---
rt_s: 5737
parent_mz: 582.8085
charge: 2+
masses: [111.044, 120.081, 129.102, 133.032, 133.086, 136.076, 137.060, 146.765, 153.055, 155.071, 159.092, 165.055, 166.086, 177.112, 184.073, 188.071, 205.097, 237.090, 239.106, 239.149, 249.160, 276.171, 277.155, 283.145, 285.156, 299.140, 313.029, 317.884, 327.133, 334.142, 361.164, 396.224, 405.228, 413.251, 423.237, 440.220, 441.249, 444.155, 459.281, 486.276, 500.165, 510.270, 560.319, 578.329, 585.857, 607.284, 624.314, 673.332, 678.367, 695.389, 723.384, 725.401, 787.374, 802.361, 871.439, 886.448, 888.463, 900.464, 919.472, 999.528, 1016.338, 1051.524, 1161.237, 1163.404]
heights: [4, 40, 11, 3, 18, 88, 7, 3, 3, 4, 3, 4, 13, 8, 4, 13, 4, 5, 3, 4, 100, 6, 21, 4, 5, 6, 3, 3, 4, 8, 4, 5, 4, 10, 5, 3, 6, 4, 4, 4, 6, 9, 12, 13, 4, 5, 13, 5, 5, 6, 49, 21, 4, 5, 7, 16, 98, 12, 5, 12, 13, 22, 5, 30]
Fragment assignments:
y(1) +F: 166.09
y(5): 578.33
y(6) +F: 725.40
y(7) +Y: 888.46
y(8) +Y: 1051.52
b(2) +IY: 277.16
b(3) +Y: 440.22
b(7): 900.46
b(8) +V: 999.53
y(7)-NH3: 871.44
a(2): 249.16
internal-FK: 276.17
internal-ANV: 285.16
internal-YY-CO: 299.14
internal-YY: 327.13
internal-KANV: 413.25
internal-YFKA: 510.27
imm(F): 120.08
imm(Y): 136.08
Peptide candidates:
#1 IYYFKANVF [confident]
Chemical formula: C60H81N11O13; Calculated mass: 1163.6015 Da; Mass error: +0.8 ppm; Intensity explained: 59%; Bond coverage: 6 of 8; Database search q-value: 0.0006; Protein match: Actin-related protein 2/3 complex subunit 3 (ARPC3, O15145); Species: Homo sapiens; Precursor neutral mass: 1163.602 Da

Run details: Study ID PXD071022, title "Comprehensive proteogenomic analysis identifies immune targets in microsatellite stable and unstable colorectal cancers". The material is from Homo sapiens. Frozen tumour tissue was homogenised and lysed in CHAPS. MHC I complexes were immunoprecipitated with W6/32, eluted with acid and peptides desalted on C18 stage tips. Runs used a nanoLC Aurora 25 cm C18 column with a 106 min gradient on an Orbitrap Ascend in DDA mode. The sample: material: primary tumor tissue (large intestine); clinical group: colorectal adenocarcinoma; extract: HLA class I peptides (W6/32 immunoprecipitation). Digestion: none; peptides measured without protease treatment. Mass spectrometer used: Orbitrap Ascend.